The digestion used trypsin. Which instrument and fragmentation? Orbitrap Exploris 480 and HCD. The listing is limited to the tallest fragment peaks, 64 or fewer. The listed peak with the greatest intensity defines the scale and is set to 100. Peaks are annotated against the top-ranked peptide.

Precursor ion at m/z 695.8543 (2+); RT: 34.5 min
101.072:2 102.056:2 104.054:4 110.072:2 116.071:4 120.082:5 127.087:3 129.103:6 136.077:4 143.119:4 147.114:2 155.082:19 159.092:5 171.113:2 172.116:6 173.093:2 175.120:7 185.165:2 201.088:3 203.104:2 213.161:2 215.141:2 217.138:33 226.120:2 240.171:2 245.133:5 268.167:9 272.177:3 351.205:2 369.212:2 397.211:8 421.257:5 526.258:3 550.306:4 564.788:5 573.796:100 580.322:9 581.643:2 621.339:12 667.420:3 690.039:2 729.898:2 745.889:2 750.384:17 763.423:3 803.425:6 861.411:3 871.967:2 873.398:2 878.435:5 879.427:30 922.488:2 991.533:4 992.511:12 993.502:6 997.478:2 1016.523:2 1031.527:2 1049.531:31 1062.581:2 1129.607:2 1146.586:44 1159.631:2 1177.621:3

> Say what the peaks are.
102.056 → Imm-E
104.054 → Imm-M
120.082 → Imm-F
127.087 → internal PG-CO
143.119 → internal GL-CO
155.082 → internal PG
171.113 → internal GL
173.093 → internal EA-CO
175.120 → y1
201.088 → internal EA
217.138 → a2
245.133 → b2
268.167 → internal IPG
397.211 → internal PGLE
421.257 → y3
550.306 → y4
564.788 → y10-H2O^2
573.796 → y10^2
621.339 → y5
750.384 → y6
861.411 → y7-H2O
879.427 → y7
992.511 → y8
1031.527 → y9-H2O
1049.531 → y9
1146.586 → y10

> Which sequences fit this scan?
MIPGLEEAEFVR
ID confidence: strong, 90%

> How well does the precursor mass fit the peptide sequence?
m/z calculated: 695.8554. Resulting error: -1.6 ppm.

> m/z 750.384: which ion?
The ion at m/z 750.384 is y6, corresponding to the last 6 residues (EAEFVR), charge 1+.